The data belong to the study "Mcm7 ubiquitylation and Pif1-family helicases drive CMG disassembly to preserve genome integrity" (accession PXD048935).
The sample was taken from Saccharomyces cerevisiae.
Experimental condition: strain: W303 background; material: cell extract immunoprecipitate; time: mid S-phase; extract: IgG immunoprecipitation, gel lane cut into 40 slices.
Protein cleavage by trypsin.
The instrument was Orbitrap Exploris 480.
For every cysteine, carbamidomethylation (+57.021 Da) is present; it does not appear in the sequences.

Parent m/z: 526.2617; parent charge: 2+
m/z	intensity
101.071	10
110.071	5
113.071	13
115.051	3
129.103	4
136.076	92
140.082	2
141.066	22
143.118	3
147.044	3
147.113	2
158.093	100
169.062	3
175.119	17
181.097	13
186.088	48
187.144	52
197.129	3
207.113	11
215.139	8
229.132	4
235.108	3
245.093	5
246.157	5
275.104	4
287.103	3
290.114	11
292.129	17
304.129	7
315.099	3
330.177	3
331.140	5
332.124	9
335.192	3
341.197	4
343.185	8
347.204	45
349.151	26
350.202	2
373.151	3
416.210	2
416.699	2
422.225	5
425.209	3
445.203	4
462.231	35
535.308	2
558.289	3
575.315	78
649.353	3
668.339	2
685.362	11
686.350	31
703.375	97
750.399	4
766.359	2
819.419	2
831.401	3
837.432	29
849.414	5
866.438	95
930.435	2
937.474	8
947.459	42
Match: NAYQLDTAR - 0.99
Elemental formula: C44H70N14O16 | Monoisotopic mass: 1050.5094 Da | Mass error: -0.5 ppm | Intensity explained: 73% | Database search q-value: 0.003 | Taxon: Saccharomyces cerevisiae | Neutral mass: 1050.509 Da | Stretches of unproven order: none
Labelled peaks:
mz,ion
175.119,y1
246.157,y2
347.204,y3
462.231,y4
575.315,y5
703.375,y6
866.438,y7
937.474,y8
186.088,b2
349.151,b3
229.132,y2-NH3
330.177,y3-NH3
445.203,y4-NH3
558.289,y5-NH3
685.362,y6-H2O
686.350,y6-NH3
343.185,y6-H2O++
849.414,y7-NH3
425.209,y7-NH3++
169.062,b2-NH3
331.140,b3-H2O
332.124,b3-NH3
158.093,a2
207.113,internal AY-CO
235.108,internal AY
292.129,internal YQ
101.071,immonium Q
136.076,immonium Y